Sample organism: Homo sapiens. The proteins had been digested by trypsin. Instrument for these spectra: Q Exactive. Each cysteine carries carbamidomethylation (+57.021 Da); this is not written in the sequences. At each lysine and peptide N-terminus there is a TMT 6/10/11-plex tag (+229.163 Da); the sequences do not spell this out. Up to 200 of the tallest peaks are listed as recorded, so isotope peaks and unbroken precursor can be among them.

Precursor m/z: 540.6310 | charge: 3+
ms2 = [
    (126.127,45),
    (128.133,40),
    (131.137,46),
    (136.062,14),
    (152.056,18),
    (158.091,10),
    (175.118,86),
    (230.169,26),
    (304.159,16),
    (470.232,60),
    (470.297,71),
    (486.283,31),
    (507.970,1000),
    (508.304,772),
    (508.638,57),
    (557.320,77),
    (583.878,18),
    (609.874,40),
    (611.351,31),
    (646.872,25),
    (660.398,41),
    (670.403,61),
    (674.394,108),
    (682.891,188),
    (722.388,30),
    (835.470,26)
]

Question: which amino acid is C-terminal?
Arginine (R).

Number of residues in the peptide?
13 residues in total.

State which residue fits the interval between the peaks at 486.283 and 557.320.
Observed difference: 71.037. Matching residue: alanine (A). Residue mass: 71.037.

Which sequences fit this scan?
AGAGALLRLPS[+79.9663]ER (0.99)

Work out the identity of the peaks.
reporter: 126.127
reporter: 128.133
reporter: 131.137
y1-NH3+: 158.091
y1+: 175.118
intact tag: 230.169
y2+: 304.159
y4-H3PO4+: 470.232
b8++: 470.297
b4+: 486.283
prec-H3PO4+++: 507.970
prec-H3PO4+++ isotope: 508.304
prec-H3PO4+++ 2nd isotope: 508.638
b5+: 557.320
b11-H3PO4++: 609.874
y12-H3PO4++: 611.351
b6+: 670.403
b12-H3PO4++: 674.394

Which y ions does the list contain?
y1 and y2.

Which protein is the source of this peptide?
Peripherin (PRPH, P41219), residues 65 to 77.

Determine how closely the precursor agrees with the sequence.
The m/z should be 540.6326 in theory, so the error is -2.9 ppm.

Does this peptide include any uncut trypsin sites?
1, located after R8.